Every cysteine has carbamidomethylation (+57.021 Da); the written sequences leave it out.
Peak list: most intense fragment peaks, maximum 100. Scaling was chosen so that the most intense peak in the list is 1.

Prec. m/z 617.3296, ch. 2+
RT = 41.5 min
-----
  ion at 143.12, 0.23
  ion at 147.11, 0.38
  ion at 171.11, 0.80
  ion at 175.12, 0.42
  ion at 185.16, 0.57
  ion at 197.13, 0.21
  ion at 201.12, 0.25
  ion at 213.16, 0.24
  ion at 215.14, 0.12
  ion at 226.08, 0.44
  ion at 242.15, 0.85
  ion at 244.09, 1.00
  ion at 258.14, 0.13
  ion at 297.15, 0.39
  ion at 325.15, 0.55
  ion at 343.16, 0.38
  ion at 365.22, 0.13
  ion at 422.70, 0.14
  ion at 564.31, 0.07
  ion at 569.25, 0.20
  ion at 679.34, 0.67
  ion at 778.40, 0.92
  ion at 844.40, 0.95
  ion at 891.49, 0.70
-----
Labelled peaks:
y1: 147.11
VL-CO internal: 185.16
y2-NH3: 201.12
VL internal: 213.16
b2-H2O: 226.08
b2: 244.09
b3-H2O: 325.15
b3: 343.16
y3: 365.22
y5: 564.31
y6: 679.34
y7: 778.40
y8: 891.49
Hits:
- ENVLVDQAFAK (99%)
PTMs: none
Elemental formula: C55H88N14O18
Monoisotopic mass: 1232.6401 Da
Mass error: +3.7 ppm
Backbone bonds with an ion: 7 of 10
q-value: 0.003
Order taken from the database: E1-N2, Q7-A8, F9-A10

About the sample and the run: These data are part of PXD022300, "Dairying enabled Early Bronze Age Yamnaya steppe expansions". Cleavage enzyme: trypsin. Spectra from Q Exactive HF.